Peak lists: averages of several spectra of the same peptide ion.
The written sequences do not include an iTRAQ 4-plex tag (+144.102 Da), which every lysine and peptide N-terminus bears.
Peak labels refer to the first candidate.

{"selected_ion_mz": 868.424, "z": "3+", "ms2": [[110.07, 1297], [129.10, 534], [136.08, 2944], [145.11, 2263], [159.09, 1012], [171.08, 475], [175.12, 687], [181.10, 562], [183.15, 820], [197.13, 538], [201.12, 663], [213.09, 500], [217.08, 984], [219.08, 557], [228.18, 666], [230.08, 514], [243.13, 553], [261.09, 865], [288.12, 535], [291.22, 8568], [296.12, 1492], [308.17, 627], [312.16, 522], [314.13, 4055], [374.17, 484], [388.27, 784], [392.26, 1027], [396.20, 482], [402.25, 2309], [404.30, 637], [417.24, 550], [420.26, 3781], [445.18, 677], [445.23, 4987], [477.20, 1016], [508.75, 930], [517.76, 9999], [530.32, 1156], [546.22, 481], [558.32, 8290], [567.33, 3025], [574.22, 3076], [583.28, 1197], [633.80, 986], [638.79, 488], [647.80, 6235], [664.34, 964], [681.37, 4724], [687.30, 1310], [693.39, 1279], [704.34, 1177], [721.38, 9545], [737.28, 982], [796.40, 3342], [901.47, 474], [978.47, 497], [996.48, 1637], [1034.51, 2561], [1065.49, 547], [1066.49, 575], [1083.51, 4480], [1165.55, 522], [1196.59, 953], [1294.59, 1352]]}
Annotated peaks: 291.22 (y1 +K), 420.26 (y2 +E), 567.33 (y3 +F), 681.37 (y4 +N), 796.40 (y5 +D), 996.48 (y7 +EA), 1083.51 (y8 +S), 1196.59 (y9 +I), 308.17 (b1 +Y), 445.23 (b2 +H), 558.32 (b3 +I), 721.38 (b4 +Y), 1034.51 (b7 +PTD), 517.76 (b7^2), 1165.55 (b8 +M), 583.28 (b8^2), 1294.59 (b9 +E), 647.80 (b9^2), 704.34 (b10^2 +L), 402.25 (y2-18), 664.34 (y4-17), 978.47 (y7-18), 1065.49 (y8-18), 1066.49 (y8-17), 901.47 (b6-18), 508.75 (b7-18^2), 638.79 (b9-18^2), 417.24 (a2), 530.32 (a3), 693.39 (a4), 201.12 (internal IS), 217.08 (internal TD), 230.08 (internal DN), 243.13 (internal EL), 261.09 (internal ME), 288.12 (internal SEA), 296.12 (internal PTD-18), 314.13 (internal PTD), 374.17 (internal MEL), 445.18 (internal PTDM), 477.20 (internal YPTD), 574.22 (internal PTDME), 687.30 (internal PTDMEL), 110.07 (H immonium), 136.08 (Y immonium), 145.11 (whole tag)
Possible peptides:
1. YHIYPTDMELISEADNFEK	firm, 99%
Elemental formula: C112[13C]6H175N25[15N]2O37S; Calculated monoisotopic mass: 2602.2505 Da; Residues whose order the peaks leave open: P5-D7, E13-A14

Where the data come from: This sample is of Plasmodium falciparum origin. Method used for fragmentation: HCD.